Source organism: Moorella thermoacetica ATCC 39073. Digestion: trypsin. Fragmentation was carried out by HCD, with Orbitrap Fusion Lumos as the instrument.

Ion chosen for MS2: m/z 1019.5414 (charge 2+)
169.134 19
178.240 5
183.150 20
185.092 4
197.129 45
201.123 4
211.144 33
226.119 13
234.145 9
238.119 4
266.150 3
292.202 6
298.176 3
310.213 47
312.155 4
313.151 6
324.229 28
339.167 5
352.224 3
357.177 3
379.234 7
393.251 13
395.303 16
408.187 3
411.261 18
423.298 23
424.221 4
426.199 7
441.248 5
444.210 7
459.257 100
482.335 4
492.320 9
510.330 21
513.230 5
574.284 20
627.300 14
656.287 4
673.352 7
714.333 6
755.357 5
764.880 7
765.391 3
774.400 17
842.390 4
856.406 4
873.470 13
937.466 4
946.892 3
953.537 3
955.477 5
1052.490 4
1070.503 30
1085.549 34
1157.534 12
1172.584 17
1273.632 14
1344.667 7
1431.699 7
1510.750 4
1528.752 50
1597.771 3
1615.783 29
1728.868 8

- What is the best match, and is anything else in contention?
  VPIISPSATSPDVTVDPQSK
Reliability: almost certain

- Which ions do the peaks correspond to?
  459.26 y4; 1528.75 y15; 310.21 b3; 197.13 b2; 1085.55 y10; 211.14 internal PI; 1615.78 y16; 324.23 internal PII; 423.30 b4; 510.33 b5; 183.15 internal PI-CO; 574.28 y5; 169.13 a2; 411.26 internal PIIS; 774.40 y7; 1172.58 y11; 395.30 a4; 627.30 internal PDVTVD; 1273.63 y12; 226.12 internal PQ; 873.47 y8; 234.15 y2; 492.32 b5-H2O; 1728.87 y17; 764.88 y15²⁺; 444.21 internal PSATS; 1431.70 y14; 1344.67 y13; 673.35 y6; 292.20 b3-H2O; 313.15 internal PQS; 441.25 y4-H2O; 201.12 internal IS; 1510.75 y15-H2O; 482.34 a5; 185.09 internal SP; 312.16 internal PDV; 298.18 internal ISP; 953.54 b10; 357.18 internal PSAT; 1597.77 y16-H2O

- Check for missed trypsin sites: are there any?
  Missed sites: 0.